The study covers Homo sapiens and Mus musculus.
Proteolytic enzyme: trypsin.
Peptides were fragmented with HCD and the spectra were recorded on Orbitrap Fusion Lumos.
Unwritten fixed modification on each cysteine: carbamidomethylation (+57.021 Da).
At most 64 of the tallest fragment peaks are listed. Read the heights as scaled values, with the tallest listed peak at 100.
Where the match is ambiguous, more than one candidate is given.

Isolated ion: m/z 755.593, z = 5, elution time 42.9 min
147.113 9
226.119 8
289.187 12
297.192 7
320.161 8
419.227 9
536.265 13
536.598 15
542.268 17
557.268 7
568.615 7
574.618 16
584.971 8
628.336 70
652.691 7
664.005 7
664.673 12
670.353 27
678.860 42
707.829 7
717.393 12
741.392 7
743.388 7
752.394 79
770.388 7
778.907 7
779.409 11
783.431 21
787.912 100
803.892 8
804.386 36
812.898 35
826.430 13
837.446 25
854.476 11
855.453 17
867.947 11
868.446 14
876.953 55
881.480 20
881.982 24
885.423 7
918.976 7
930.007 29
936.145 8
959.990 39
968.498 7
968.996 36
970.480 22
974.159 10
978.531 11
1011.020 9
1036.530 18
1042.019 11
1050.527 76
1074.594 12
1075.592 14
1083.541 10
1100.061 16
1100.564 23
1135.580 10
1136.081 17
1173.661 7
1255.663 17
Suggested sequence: QYISSHNSVFNHPLPPPPPVTYQVGYGHLSTLVK
Confidence in the match: 0.90
Molecular formula: C176H261N45O48
Calculated monoisotopic mass: 3772.9366 Da
Intensity explained: 23%
Bonds covered: 10 of 33
Source protein: Cyclin-T2 (CCNT2, O60583)
Position in protein: 653-686
Organism: Homo sapiens
Peak identities:
804.386	b14-NH3++
812.898	b14++
930.007	y17++
881.982	y16++ 13C
881.480	y16++
542.268	b14+++
574.618	b15+++
1075.592	y20++
717.393	y20+++
1074.594	y10
978.531	y18++
974.159	b26+++
147.113	y1
803.892	b14-H2O++
320.161	internal-VGY
707.829	b12++
1173.661	y11
652.691	y18+++